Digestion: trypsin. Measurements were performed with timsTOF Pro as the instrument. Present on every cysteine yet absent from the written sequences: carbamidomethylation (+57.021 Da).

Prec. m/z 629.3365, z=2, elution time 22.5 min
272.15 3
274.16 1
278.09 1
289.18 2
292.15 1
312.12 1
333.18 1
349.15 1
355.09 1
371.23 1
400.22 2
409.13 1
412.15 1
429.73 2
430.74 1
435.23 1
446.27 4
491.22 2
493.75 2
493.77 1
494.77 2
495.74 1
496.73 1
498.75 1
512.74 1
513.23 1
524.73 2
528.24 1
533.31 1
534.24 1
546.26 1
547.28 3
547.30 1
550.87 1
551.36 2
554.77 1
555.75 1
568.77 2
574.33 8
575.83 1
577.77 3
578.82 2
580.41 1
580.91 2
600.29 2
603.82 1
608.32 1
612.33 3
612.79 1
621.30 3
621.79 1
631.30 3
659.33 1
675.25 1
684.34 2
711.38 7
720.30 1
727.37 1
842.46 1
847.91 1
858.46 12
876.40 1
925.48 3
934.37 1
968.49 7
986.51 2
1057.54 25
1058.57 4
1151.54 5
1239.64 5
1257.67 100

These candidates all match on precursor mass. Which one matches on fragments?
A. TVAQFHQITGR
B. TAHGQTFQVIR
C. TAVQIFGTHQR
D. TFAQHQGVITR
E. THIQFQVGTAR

Choose A, TVAQFHQITGR.

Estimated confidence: 99%
Marked peaks: 333.18 y3, 446.27 y4, 574.33 y5, 711.38 y6, 858.46 y7, 429.73 y7²⁺, 986.51 y8, 493.77 y8²⁺, 1057.54 y9, 578.82 y10²⁺, 272.15 b3, 400.22 b4, 547.28 b5, 684.34 b6, 925.48 b8, 968.49 y8-H2O, 1257.67 p